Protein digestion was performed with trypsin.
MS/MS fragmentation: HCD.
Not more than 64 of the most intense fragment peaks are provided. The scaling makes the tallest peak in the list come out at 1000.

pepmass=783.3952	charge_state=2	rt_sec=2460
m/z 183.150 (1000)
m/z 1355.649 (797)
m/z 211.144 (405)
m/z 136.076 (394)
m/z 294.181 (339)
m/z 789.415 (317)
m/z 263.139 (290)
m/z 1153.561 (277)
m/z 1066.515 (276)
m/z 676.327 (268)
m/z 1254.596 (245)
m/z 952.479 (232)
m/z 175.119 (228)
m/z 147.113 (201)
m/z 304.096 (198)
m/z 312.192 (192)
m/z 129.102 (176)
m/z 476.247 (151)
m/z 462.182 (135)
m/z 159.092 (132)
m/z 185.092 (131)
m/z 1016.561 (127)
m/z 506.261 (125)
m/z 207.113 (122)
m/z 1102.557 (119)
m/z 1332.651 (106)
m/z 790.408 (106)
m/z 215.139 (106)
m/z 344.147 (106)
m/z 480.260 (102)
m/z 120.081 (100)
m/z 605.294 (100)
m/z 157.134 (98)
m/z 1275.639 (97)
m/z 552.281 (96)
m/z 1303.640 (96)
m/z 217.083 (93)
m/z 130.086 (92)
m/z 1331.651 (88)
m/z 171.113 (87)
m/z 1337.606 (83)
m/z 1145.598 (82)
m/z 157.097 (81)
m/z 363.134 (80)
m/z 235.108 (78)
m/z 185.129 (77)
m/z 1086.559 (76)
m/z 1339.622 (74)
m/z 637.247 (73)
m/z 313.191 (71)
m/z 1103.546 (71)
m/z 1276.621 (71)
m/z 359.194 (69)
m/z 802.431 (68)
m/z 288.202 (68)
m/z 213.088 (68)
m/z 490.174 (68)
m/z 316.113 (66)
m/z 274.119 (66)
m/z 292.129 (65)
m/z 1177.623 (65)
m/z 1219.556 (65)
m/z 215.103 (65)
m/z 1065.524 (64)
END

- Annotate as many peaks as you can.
  175.12 [y1] | 476.25 [y4] | 605.29 [y5] | 676.33 [y6] | 789.42 [y7] | 952.48 [y8] | 1066.52 [y9] | 1153.56 [y10] | 1254.60 [y11] | 1355.65 [y12] | 211.14 [b2] | 312.19 [b3] | 294.18 [b3-H2O] | 183.15 [a2] | 157.13 [int LA-CO] | 185.13 [int LA] | 215.10 [int VD] | 215.14 [int IT] | 217.08 [int ES] | 136.08 [Imm-Y]

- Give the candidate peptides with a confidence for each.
  1. PITTSNYLAESVDR: firm, 99%

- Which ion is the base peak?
  The ion at m/z 183.150 is a2, corresponding to the first 2 residues (PI), charge 1+, minus CO.